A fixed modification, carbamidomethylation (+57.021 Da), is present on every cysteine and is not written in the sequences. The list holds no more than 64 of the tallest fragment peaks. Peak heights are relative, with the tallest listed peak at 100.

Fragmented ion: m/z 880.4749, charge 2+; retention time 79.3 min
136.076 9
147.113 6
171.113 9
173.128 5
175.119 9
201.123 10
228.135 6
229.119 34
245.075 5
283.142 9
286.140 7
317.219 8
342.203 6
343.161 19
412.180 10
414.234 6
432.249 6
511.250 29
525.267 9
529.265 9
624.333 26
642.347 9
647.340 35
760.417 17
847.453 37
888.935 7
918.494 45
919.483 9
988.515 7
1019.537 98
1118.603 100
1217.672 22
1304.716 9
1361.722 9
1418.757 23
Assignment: IDLGGSVVTASITNDAVK
Confidence: near certain
Mods: none | Source protein: TOBE domain protein (Pden_1172, A1B183) | Position in protein: 27-44 | Protein's organism: Paracoccus denitrificans | Observed mass: 1758.935 Da | Stretches of unproven order: I1-D2, T13-N14, A16-V17
Peaks accounted for:
* 147.113 = y1
* 317.219 = y3
* 432.249 = y4
* 647.340 = y6
* 760.417 = y7
* 847.453 = y8
* 918.494 = y9
* 1019.537 = y10
* 1118.603 = y11
* 1217.672 = y12
* 1304.716 = y13
* 1361.722 = y14
* 1418.757 = y15
* 229.119 = b2
* 342.203 = b3
* 642.347 = b7
* 414.234 = y4-H2O
* 529.265 = y5-NH3
* 525.267 = b6-H2O
* 624.333 = b7-H2O
* 201.123 = a2
* 171.113 = LG internal
* 228.135 = LGG internal
* 286.140 = DLG internal
* 343.161 = DLGG internal

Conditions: The sample was obtained from Paracoccus denitrificans PD1222. Recorded for this sample: strain: PD1222; material: cells; time: mid-exponential phase; extract: SDS lysate, tryptic peptides (SP3). The sample was digested using trypsin. Instrument | Q Exactive.